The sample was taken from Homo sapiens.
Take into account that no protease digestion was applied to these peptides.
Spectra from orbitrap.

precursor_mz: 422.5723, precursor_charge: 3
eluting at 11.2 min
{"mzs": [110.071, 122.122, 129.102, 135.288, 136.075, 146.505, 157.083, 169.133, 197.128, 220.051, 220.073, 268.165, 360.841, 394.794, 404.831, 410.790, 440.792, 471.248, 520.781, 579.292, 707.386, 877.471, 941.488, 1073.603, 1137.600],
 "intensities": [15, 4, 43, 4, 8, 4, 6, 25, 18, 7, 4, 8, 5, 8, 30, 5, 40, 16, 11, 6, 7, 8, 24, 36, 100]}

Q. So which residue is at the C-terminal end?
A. Methionine (M).

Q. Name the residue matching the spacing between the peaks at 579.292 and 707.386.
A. The gap is 128.094, which matches lysine (K), residue mass 128.095.

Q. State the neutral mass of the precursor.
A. The value is 1264.695 Da, the product of (m/z − 1.00728) and 3.

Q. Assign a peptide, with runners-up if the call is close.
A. KPVAYKKREM[Oxidation]
Confidence: 0.99
Not ruled out: none found

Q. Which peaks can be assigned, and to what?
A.
m/z 136.075: immonium Y
m/z 268.165: int. PVA
m/z 471.248: y7^2+
m/z 520.781: y8^2+
m/z 579.292: y4
m/z 707.386: y5
m/z 941.488: y7
m/z 1073.603: y9-CH4SO
m/z 1137.600: y9

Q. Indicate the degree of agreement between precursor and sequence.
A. We calculate m/z 422.5727, so the error is -0.9 ppm.

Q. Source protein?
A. TATA box-binding protein-associated factor RNA polymerase I subunit B (TAF1B, Q53T94), residues 440 to 449.

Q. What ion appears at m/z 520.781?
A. m/z 520.781: y8^2+, the last 8 residues (VAYKKREM), charge 2+.

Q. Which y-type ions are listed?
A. y4, y5, y7, y8 and y9.